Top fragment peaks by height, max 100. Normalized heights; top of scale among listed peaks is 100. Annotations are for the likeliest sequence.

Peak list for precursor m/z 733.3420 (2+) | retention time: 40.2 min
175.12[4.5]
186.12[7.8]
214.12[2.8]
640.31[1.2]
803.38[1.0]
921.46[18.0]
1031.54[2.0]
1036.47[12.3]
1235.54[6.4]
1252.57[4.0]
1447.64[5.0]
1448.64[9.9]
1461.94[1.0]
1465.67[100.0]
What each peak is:
m/z 175.12: y1
m/z 921.46: y6
m/z 1036.47: y7
m/z 1252.57: y9
m/z 214.12: b2
m/z 640.31: y4-17
m/z 803.38: y5-17
m/z 1235.54: y9-17
m/z 186.12: a2
m/z 1465.67: p
Interpretation: NVTDDTYYYRR
Est. probability: 90%
Formula: C64H92N18O22
Monoisotopic mass: 1464.6634 Da
Precursor mass error: +4.2 ppm
Backbone bonds with an ion: 4 of 10
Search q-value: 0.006
Protein's organism: Homo sapiens

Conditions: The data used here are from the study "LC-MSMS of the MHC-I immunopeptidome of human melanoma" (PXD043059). The sample was taken from Homo sapiens. The sample: extract: MHC class I immunoprecipitated peptides. The peptides were measured without protease digestion. Source instrument: orbitrap.